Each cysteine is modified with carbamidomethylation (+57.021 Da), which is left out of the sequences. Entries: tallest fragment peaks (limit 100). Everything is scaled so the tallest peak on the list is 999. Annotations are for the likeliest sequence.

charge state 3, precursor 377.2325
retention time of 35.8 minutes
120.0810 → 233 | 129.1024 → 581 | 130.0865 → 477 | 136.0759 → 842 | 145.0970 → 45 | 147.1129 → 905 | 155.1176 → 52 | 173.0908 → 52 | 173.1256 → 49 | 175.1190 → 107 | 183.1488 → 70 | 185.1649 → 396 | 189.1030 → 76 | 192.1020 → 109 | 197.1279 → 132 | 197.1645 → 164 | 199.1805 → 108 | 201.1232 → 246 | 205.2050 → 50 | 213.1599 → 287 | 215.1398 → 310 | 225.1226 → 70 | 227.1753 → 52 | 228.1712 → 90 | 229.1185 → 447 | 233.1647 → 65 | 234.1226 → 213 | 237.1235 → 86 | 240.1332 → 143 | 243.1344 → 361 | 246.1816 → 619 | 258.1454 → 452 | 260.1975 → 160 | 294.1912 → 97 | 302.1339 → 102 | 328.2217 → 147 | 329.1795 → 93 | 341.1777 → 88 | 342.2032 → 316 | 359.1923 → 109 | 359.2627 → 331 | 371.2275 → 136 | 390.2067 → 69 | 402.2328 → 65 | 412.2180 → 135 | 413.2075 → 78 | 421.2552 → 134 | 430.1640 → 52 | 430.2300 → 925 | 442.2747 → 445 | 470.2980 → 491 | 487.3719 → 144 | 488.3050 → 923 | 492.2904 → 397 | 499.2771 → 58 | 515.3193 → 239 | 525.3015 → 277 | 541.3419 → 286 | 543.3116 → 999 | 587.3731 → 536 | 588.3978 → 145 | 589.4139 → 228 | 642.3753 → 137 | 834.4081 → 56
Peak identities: b6 = 543.31; y4 = 488.31; y1 = 147.11; y1-H2O = 129.10; y5 = 587.37; y4-H2O = 470.30; y1-NH3 = 130.09; y3 = 359.26; EVL internal = 342.20; b6-H2O = 525.30; a6 = 515.32; y2 = 260.20; b7 = 642.38; p-H2O+++ = 371.23; y5++ = 294.19
Best hit: AGIISTVEVLK (0.99)
PTMs: none
Chemical formula: C51H92N12O16
Calculated monoisotopic mass: 1128.6754 Da
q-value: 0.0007
From protein: Puromycin-sensitive aminopeptidase (NPEPPS, P55786)
Location: 628-638
Protein's organism: Homo sapiens
Neutral mass: 1128.676 Da
Order taken from the database: A1-T6

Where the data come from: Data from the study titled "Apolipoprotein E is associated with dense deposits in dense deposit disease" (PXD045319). The material is from Homo sapiens. Sample conditions: material: laser-microdissected glomeruli (FFPE kidney biopsy). The peptides come from proteins digested with trypsin.